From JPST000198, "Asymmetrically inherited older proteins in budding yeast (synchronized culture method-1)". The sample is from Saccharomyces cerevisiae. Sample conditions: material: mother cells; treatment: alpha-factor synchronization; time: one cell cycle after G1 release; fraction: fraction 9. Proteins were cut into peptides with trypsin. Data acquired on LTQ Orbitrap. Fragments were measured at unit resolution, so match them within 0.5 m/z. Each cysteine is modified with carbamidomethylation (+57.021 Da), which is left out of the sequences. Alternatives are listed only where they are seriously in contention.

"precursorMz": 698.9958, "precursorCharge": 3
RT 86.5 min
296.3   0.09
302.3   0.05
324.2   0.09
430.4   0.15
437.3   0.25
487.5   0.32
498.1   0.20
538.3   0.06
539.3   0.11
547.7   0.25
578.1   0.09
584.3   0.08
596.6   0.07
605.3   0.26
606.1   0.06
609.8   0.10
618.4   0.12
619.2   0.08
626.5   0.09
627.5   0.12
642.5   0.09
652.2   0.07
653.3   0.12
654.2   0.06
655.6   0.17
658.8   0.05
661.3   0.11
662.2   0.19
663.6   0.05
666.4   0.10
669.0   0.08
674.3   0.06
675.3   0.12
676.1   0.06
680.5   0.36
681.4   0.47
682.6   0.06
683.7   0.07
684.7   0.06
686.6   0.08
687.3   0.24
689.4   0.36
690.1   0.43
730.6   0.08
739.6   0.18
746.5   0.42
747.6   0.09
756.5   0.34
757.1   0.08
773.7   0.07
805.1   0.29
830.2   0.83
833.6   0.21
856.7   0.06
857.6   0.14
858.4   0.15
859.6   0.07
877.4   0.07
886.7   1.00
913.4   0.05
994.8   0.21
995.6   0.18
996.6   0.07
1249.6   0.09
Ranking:
  CYLFIDEAHSIGAMGPTGR, probability 0.99
Modified residues: only the fixed ones | Calculated monoisotopic mass: 2093.9663 Da | Mass error: -0.3 ppm | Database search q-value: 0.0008 | Protein: Serine palmitoyltransferase 2 (LCB2, P40970) | Measured neutral mass: 2093.966 Da | Order taken from the database: C1-Y2, I5-D6, A8-I11, P16-R19
Identified fragments:
  886.7 y17 2+
  830.2 y16 2+
  746.5 y8
  689.4 y7
  756.5 y15 2+
  487.5 y5
  805.1 b14 2+
  437.3 b3
  833.6 b15 2+
  739.6 b13 2+
  430.4 y4 or y9 2+
  675.3 b11 2+
  618.4 y6
  666.4 b11-H2O 2+
  296.3 a2
  747.6 y8 M+1
  642.5 y13 2+
  578.1 y12 2+
  324.2 b2
  730.6 b13-H2O 2+
  584.3 b4